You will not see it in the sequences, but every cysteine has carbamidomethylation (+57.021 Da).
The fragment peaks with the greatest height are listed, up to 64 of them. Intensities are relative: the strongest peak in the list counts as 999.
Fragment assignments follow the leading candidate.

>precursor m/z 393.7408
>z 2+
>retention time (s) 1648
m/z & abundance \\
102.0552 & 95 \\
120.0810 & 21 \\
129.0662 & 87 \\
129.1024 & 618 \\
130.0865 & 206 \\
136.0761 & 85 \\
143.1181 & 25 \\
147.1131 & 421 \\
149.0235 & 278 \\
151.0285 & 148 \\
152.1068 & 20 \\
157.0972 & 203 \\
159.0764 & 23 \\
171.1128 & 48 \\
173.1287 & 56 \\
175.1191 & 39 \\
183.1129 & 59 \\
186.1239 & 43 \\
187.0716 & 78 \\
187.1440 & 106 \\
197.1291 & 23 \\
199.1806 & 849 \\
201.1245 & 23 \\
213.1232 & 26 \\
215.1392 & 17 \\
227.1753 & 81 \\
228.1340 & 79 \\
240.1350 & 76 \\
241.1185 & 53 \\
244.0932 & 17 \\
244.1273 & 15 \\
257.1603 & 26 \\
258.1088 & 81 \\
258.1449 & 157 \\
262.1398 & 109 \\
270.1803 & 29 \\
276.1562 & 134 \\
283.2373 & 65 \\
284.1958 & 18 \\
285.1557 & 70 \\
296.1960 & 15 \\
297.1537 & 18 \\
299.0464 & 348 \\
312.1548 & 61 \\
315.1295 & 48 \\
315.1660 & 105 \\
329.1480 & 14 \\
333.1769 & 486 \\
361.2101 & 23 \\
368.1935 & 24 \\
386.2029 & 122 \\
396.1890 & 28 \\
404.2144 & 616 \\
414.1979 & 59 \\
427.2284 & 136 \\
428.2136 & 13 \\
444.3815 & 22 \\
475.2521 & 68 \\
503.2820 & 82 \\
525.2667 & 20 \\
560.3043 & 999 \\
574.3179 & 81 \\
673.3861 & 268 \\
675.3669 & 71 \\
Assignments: 147.1131 is y1, 276.1562 is y2, 333.1769 is y3, 404.2144 is y4, 503.2820 is y5, 560.3043 is y6, 673.3861 is y7, 227.1753 is b2, 284.1958 is b3, 129.1024 is y1-H2O, 130.0865 is y1-NH3, 258.1449 is y2-H2O, 315.1660 is y3-H2O, 386.2029 is y4-H2O, 199.1806 is a2, 129.0662 is internal-AG, 143.1181 is internal-IG-CO, 157.0972 is internal-GV, 159.0764 is internal-GE-CO, 171.1128 is internal-IG, 187.0716 is internal-GE, 228.1340 is internal-GVA, 258.1088 is internal-AGE, 270.1803 is internal-IGV, 285.1557 is internal-GVAG, 102.0552 is E immonium
Matches:
1) IIGVAGEK, probability 0.99
Error: +3.0 ppm
Backbone bonds with an ion: 7 of 7
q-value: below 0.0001
Neutral mass: 785.467 Da
Order not fixed by the main ion series: none

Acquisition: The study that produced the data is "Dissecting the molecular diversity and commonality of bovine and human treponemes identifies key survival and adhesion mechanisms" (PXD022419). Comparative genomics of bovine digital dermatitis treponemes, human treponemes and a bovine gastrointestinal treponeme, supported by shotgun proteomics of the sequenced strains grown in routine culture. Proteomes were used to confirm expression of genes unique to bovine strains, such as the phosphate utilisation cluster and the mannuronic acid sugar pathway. Experimental condition: material: cell pellet. Proteins were cut into peptides with trypsin. Acquired on Q Exactive.